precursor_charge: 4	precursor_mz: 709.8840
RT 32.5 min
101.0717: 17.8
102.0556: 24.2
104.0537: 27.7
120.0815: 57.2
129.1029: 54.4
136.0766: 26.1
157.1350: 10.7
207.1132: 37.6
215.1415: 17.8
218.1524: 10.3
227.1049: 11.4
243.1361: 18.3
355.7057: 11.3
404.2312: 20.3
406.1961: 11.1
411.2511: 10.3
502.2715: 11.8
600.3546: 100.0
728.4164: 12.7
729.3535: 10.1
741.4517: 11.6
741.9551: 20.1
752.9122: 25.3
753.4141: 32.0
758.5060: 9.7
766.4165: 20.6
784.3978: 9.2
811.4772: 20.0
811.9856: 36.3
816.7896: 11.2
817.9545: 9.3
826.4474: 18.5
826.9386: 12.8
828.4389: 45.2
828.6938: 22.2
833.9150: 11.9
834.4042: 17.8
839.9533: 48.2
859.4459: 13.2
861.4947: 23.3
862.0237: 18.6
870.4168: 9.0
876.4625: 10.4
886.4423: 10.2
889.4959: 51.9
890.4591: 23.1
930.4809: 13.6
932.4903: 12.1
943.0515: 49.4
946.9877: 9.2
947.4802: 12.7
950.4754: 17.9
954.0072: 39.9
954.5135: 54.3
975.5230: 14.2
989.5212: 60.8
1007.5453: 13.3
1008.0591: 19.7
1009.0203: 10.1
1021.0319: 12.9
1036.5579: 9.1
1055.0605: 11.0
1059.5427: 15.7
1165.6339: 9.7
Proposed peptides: {"IKVHELTPEERQAFVEAMQPVWAK": "90%"}
Mods: none | Calculated mass: 2835.4742 Da | Error: +11.5 ppm | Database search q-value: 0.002 | Observed mass: 2835.507 Da | Order not shown by the fragments: I1-T7, P8-A13, P20-V21, A23-K24
Interpreted peaks: 101.07 is imm(Q), 102.06 is imm(E), 104.05 is imm(M), 120.08 is imm(F), 129.10 is y1-H2O, 218.15 is y2, 404.23 is y3, 411.25 is b7 2+, 600.35 is y5, 728.42 is y6, 766.42 is b13 2+, 839.95 is b14 2+, 859.45 is y7, 886.44 is y15-H2O 2+, 889.50 is b15 2+, 930.48 is y8, 954.01 is b16 2+, 954.51 is b16 2+ 13C, 989.52 is b17 2+, 1055.06 is b18 2+, 1059.54 is y9

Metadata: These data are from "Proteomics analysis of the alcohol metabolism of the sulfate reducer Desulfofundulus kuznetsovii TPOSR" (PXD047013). Sample organism: Desulfofundulus sp. TPOSR. Recorded for this sample: strain: TPOSR (DSM 110707); genome: GCF_011393055.1; material: cells; treatment: methanol (20 mM) as electron donor; time: mid-exponential phase. Protein digestion was performed with trypsin. For these measurements the instrument was Orbitrap Exploris 480 and fragmentation was done by HCD.